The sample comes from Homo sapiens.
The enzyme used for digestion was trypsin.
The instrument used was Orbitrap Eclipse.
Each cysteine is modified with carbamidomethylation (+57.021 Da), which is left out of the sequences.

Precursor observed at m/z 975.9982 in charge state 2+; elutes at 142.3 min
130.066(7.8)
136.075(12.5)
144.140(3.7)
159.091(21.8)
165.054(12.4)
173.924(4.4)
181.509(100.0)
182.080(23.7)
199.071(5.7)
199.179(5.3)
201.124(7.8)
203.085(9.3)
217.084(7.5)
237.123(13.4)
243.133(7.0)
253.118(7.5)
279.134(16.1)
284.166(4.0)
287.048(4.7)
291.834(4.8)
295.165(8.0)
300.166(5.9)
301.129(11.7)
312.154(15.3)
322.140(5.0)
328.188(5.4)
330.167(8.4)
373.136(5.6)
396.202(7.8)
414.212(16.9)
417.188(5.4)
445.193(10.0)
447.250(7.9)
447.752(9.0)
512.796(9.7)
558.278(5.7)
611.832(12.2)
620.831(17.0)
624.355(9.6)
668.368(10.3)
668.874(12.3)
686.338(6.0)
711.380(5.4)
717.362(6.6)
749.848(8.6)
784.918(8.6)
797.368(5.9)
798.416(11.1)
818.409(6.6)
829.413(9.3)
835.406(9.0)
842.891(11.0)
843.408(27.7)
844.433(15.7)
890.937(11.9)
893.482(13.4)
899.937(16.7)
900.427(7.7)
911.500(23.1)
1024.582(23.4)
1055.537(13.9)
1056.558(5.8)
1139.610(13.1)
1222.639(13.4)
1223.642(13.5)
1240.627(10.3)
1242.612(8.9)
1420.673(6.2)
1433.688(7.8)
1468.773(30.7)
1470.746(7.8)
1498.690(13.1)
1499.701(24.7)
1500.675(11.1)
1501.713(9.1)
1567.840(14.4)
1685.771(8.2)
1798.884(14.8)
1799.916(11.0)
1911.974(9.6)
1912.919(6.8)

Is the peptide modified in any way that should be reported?
No modification to report.

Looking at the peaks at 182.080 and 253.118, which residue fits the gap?
Here the gap is 71.038, a match for alanine (A) with its residue mass of 71.037.

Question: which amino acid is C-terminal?
Tyrosine, Y.

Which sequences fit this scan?
1. HYLPLSSILDTLDVMAY [99%]

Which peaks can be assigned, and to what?
imm(Y) (136.08); y1 (182.08); y2 (253.12); b2 (301.13); internal-LDT-H2O (312.15); internal-LDV (328.19); internal-LDT (330.17); b3-H2O (396.20); b3 (414.21); internal-DTLD (445.19); b8-H2O++ (447.25); b8-H2O++ iso1 (447.75); b9++ (512.80); b11-H2O++ (611.83); b11++ (620.83); b5 (624.36); b12-H2O++ (668.37); b12-H2O++ iso1 (668.87); b6 (711.38); b7 (798.42); b8-H2O (893.48); b8 (911.50); b9 (1024.58); b10 (1139.61); b11-H2O (1222.64); b11-H2O iso1 (1223.64); y11 (1240.63); b13 (1468.77); b14 (1567.84)

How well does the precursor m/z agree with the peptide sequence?
We calculate m/z 975.9977, so the error is +0.5 ppm.

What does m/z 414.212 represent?
The annotation at m/z 414.212 is b3, which stands for the first 3 residues (HYL), charge 1+.